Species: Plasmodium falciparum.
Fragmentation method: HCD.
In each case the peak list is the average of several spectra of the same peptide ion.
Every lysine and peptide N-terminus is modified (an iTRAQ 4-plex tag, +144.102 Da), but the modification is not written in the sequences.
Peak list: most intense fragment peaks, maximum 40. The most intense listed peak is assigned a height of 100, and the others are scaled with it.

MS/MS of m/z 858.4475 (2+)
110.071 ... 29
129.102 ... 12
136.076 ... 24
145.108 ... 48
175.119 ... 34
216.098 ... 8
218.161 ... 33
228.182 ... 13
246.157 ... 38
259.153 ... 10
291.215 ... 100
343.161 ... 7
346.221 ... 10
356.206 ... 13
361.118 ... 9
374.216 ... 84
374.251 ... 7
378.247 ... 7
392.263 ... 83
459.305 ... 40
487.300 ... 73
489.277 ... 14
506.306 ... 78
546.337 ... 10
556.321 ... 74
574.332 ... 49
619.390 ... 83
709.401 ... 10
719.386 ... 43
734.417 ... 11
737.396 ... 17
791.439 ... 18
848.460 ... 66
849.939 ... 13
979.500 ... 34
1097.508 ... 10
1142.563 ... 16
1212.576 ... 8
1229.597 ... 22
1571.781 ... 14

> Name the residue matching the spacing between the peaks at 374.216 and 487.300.
The step is 113.084; leucine or isoleucine (L/I) has residue mass 113.084 and matches it.

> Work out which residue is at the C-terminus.
K, that is, lysine.

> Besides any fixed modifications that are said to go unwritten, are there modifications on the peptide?
None to report.

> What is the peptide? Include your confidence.
TQLSYMGGDINTK
Certainty: 0.99

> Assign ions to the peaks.
y1	291.215
y2	392.263
y3	506.306
y4	619.390
y5	734.417
y6	791.439
y7	848.460
y8	979.500
y9	1142.563
y10	1229.597
b1	246.157
b2	374.216
b3	487.300
b4	574.332
b5	737.396
b9	1097.508
y2-H2O	374.251
y3-NH3	489.277
y10-NH3	1212.576
b2-H2O	356.206
b4-H2O	556.321
b5-H2O	719.386
a1	218.161
a2	346.221
a3	459.305
a4	546.337
a5	709.401
prec-NH3++	849.939
internal NT	216.098
internal DIN	343.161
internal MGGD	361.118
imm Y	136.076
tag ion	145.108